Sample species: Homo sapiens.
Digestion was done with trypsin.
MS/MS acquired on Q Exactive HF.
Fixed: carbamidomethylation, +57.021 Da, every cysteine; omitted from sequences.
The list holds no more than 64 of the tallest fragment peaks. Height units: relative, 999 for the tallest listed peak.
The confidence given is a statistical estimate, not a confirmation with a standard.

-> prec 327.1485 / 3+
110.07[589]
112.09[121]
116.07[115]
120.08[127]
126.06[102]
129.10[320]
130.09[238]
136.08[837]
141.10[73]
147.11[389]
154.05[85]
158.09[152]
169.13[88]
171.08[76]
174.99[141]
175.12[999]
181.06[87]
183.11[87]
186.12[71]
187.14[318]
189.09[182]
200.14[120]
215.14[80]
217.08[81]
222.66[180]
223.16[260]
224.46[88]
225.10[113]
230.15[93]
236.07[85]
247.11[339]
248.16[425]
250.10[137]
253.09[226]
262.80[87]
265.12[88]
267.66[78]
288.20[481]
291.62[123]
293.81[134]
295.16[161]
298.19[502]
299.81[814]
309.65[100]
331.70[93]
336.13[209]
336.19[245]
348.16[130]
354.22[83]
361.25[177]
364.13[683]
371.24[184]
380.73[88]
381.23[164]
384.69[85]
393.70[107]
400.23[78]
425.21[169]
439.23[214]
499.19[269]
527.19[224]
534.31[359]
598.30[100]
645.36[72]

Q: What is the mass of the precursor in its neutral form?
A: 978.424 Da, which is the difference m/z − 1.00728 multiplied by 3.

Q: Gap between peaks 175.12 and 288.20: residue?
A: The match is leucine or isoleucine (L/I): gap 113.08, residue mass 113.08.

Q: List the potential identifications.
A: EDHYM(ox)LR, probability 90%

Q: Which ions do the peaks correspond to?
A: y1 175.12; y2 288.20; y4 598.30; y1-17 158.09; y3-64 371.24; y4-64 534.31; b3-18 364.13; b4-18 527.19; a2 217.08; imm(H) 110.07; imm(R-17) 112.09; imm(Y) 136.08

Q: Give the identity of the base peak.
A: Ion: y1. m/z: 175.12. Corresponds to the last residue (R), charge 1+.